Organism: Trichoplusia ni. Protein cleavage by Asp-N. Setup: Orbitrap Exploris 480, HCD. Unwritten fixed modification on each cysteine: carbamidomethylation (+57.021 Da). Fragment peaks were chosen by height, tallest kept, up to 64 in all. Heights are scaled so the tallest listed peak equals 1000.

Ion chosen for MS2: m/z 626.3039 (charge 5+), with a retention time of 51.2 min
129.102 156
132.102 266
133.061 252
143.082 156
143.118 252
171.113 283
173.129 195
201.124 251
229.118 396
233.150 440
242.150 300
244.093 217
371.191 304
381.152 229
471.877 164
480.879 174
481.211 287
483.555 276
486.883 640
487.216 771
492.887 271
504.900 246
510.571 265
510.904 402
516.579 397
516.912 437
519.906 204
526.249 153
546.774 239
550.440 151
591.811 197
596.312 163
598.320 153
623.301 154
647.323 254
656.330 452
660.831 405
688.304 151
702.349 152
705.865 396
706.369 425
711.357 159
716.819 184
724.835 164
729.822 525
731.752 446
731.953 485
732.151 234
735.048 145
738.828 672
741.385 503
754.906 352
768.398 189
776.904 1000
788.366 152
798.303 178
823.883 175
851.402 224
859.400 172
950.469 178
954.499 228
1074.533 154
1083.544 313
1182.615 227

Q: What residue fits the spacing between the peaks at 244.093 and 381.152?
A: The observed gap, 137.059, agrees with the residue mass of histidine (H), 137.059.

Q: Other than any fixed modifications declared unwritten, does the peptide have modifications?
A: None to report.

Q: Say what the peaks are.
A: y1 (132.10) | y2 (233.15) | y5 (598.32) | y8 (954.50) | y9 (1083.54) | y10 (1182.62) | y10^2+ (591.81) | y11^2+ (656.33) | y12^2+ (705.87) | y13^2+ (741.39) | y14^2+ (776.90) | b2 (244.09) | b3 (381.15) | b7 (798.30) | b12^2+ (688.30) | b13^2+ (738.83) | b13^3+ (492.89) | b14^2+ (788.37) | b15^2+ (823.88) | b16^2+ (859.40) | y11-H2O^2+ (647.32) | b13-H2O^2+ (729.82) | int. VAA (242.15) | int. AAVE (371.19) | y12^2+ 13C (706.37)

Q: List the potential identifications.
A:
#1 DQHTNSDHKPTNTVAAVEVENNKHVETL 0.99

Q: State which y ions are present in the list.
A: y1, y2, y5, y8, y9, y10, y11, y12, y13 and y14.

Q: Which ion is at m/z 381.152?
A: At m/z 381.152: b3, corresponding to the first 3 residues (DQH), charge 1+.